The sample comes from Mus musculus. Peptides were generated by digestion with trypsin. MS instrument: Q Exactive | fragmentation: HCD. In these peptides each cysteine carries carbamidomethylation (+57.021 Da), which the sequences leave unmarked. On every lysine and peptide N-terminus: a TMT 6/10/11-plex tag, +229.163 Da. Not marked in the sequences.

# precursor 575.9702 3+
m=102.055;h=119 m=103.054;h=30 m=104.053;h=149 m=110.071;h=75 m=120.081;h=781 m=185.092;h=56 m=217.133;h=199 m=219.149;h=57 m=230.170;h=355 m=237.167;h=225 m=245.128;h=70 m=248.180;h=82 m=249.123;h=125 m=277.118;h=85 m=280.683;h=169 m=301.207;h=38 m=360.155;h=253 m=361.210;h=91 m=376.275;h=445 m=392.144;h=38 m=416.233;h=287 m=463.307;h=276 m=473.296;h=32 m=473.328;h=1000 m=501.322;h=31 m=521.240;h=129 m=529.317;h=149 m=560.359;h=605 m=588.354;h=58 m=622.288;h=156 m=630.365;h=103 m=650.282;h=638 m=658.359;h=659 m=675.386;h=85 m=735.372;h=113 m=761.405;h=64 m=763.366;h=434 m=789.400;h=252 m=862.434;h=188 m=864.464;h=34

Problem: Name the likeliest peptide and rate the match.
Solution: {"MCEIVFEDPK": "very high, 99%"}

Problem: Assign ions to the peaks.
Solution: 376.275 = y1; 473.328 = y2; 237.167 = y2(2+); 588.354 = y3; 864.464 = y5; 361.210 = b1; 521.240 = b2; 650.282 = b3; 763.366 = b4; 862.434 = b5; 622.288 = a3; 735.372 = a4; 249.123 = int FE-CO; 277.118 = int FE; 392.144 = int FED; 102.055 = immonium E; 104.053 = immonium M; 120.081 = immonium F; 230.170 = cleaved tag